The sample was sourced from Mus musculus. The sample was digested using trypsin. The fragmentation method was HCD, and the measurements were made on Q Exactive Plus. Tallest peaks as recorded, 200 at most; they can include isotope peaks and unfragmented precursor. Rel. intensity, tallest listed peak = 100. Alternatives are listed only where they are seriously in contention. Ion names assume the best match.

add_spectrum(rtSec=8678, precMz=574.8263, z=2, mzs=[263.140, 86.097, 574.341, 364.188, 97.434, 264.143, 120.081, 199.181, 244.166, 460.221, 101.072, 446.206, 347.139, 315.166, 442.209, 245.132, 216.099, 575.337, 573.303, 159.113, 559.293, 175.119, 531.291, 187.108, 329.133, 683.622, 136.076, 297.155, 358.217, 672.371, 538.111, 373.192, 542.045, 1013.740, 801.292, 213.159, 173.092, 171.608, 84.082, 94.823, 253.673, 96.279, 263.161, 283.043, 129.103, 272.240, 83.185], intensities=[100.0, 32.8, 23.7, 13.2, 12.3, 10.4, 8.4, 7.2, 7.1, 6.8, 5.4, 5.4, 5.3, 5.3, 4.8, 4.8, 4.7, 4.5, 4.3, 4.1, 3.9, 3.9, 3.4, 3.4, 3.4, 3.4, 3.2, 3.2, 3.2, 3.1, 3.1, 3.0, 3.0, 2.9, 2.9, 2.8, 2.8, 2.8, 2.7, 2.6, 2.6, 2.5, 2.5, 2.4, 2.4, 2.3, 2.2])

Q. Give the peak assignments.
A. 263.140 y2 +PF; 364.188 y3 +T; 187.108 b2 +VS; 315.166 b3 +Q; 446.206 b4 +M; 559.293 b5 +L; 672.371 b6 +I; 297.155 b3-H2O; 159.113 a2; 216.099 int(SQ); 245.132 int(ML); 347.139 int(SQM); 358.217 int(MLI); 373.192 int(QML); 460.221 int(SQML); 86.097 immonium L/I; 101.072 immonium Q; 120.081 immonium F; 264.143 y2 isotope

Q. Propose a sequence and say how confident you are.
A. VSQMLILTPF (99%)

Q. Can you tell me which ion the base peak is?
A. The ion at m/z 263.140 is y2, corresponding to the last 2 residues (PF), charge 1+.

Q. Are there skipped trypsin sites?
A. Missed sites: 0.